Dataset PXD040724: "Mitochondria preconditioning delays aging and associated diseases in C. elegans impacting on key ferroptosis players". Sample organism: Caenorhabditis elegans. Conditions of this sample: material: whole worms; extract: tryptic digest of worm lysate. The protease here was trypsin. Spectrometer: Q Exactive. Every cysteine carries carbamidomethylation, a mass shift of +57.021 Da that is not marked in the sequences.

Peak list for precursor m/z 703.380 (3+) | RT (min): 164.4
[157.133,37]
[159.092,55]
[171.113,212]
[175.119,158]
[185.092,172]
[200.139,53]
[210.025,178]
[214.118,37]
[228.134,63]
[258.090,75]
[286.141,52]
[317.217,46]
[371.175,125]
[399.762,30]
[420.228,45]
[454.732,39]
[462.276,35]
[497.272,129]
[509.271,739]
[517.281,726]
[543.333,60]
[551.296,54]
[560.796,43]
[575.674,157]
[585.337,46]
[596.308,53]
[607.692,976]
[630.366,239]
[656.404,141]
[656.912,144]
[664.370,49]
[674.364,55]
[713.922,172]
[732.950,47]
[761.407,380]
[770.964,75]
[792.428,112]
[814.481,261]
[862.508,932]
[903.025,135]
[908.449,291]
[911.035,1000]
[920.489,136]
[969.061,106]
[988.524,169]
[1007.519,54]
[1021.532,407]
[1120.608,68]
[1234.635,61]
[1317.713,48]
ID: LTQAHLDELVNLMLPCLK
Confidence: 99%
Modified residues: only the fixed ones
Chemical formula: C93H158N24O27S2
Share of listed intensity explained: 29%
Cleavages seen: 10 of 17
From protein: Proteasome activator complex subunit 4 (C14C10.5, Q17971)
Protein's organism: Caenorhabditis elegans
Stretches of unproven order: L1-H5, D7-E8, C16-K18
Assigned peaks:
[157.133,37] [?]
[159.092,55] [?]
[171.113,212] [?]
[175.119,158] [?]
[185.092,172] [?]
[200.139,53] [?]
[210.025,178] [?]
[214.118,37] [?]
[228.134,63] [?]
[258.090,75] [?]
[286.141,52] [?]
[317.217,46] [?]
[371.175,125] [internal LPC]
[399.762,30] [?]
[420.228,45] [y3]
[454.732,39] [b8 2+]
[462.276,35] [?]
[497.272,129] [?]
[509.271,739] [?]
[517.281,726] [y4]
[543.333,60] [?]
[551.296,54] [b5]
[560.796,43] [b10 2+]
[575.674,157] [?]
[585.337,46] [?]
[596.308,53] [?]
[607.692,976] [?]
[630.366,239] [y5]
[656.404,141] [?]
[656.912,144] [?]
[664.370,49] [b6]
[674.364,55] [b12 2+]
[713.922,172] [?]
[732.950,47] [?]
[761.407,380] [y6]
[770.964,75] [?]
[792.428,112] [?]
[814.481,261] [?]
[862.508,932] [?]
[903.025,135] [?]
[908.449,291] [b8]
[911.035,1000] [?]
[920.489,136] [?]
[969.061,106] [?]
[988.524,169] [y8]
[1007.519,54] [?]
[1021.532,407] [b9]
[1120.608,68] [b10]
[1234.635,61] [b11]
[1317.713,48] [?]